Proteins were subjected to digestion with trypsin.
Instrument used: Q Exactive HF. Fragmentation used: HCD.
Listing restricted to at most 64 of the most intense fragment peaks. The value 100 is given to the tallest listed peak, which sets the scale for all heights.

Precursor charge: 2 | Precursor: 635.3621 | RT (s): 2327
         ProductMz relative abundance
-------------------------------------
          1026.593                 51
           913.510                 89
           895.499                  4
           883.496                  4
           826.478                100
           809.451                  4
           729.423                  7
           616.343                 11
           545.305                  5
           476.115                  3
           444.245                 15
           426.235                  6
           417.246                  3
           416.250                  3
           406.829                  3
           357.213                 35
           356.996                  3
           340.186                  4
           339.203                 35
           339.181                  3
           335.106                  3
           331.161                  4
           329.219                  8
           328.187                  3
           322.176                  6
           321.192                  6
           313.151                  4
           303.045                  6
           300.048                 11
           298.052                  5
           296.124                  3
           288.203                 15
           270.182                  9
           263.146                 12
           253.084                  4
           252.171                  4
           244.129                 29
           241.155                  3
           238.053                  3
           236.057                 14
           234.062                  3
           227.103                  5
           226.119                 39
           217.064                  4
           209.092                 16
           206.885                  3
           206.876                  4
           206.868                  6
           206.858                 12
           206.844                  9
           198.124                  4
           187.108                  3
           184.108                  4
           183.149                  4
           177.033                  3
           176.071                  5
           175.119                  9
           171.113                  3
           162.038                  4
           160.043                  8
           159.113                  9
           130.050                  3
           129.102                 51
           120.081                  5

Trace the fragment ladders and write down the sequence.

The precursor appears at m/z 635.3621 with charge 2+; its neutral mass is 1268.710 Da.

y series read C-terminus first; origin at water plus a proton (19.018):
y1 175.119: +156.101 = R
y2 288.203: +113.084 = L/I
y3 417.246: +129.043 = E
y4 545.305: +128.059 = Q
y5 616.343: +71.038 = A
y6 729.423: +113.080 = L/I
y7 826.478: +97.055 = P
y8 913.510: +87.032 = S
y9 1026.593: +113.083 = L/I
From the last y ion to the intact peptide (MH+): 243.12 = possibly D + K, or R + S

b series, N-terminal residue first, counted from a proton (1.007):
b2 244.129: +243.122 = possibly D + K, or R + S
b3 357.213: +113.084 = L/I
b4 444.245: +87.032 = S

Putting the steps together: [243.122 Da]LSPLAQELR. This is not a full sequence. Any L could be I.

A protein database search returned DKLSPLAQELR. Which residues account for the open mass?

The gap of 243.122 is DK, calculated 243.122.
Peptide mass: 1268.709 Da (calculated).

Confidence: 99%
Fragment matches:
* 826.478 = y7+
* 913.510 = y8+
* 1026.593 = y9+
* 226.119 = b2-H2O+
* 357.213 = b3+
* 339.203 = b3-H2O+
* 244.129 = b2+
* 288.203 = y2+
* 444.245 = b4+
* 616.343 = y5+
* 175.119 = y1+
* 329.219 = a3+
* 729.423 = y6+
* 426.235 = b4-H2O+
* 545.305 = y4+
* 227.103 = b2-NH3+
* 809.451 = y7-NH3+
* 895.499 = y8-H2O+
* 340.186 = b3-NH3+
* 416.250 = a4+
* 417.246 = y3+